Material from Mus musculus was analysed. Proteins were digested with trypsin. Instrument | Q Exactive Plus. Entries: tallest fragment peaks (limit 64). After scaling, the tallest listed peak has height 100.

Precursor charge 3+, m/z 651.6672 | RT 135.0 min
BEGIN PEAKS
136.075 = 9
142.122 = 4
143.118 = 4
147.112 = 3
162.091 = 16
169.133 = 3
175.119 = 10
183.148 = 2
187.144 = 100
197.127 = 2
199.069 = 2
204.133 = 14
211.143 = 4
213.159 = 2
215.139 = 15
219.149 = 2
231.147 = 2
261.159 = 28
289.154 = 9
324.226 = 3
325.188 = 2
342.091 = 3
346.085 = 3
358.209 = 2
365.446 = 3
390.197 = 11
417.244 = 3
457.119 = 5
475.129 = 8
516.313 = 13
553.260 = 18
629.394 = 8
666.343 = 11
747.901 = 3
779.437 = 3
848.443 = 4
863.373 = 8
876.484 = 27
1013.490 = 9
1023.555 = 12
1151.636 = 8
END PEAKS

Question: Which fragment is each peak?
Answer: 147.112 = y1 +K, 204.133 = y2 +G, 390.197 = y4 +GE, 553.260 = y5 +Y, 666.343 = y6 +I, 779.437 = y7 +L, 876.484 = y8 +P, 1023.555 = y9 +F, 1151.636 = y10 +K, 747.901 = y13++ +DDL, 215.139 = b2 +TI, 197.127 = b2-H2O, 187.144 = a2, 183.148 = internal-PL-CO, 211.143 = internal-PL, 324.226 = internal-PLI, 346.085 = internal-DDD, 358.209 = internal-FPL, 475.129 = internal-EDDD, 136.075 = immonium Y

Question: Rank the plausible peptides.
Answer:
#1 TIEDDDLKFPLIYGEGK	very strong

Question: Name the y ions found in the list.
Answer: y1, y2, y4, y5, y6, y7, y8, y9, y10 and y13.

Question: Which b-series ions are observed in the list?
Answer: b2.

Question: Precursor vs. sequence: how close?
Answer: The error is +1.0 ppm relative to the theoretical m/z of 651.6666.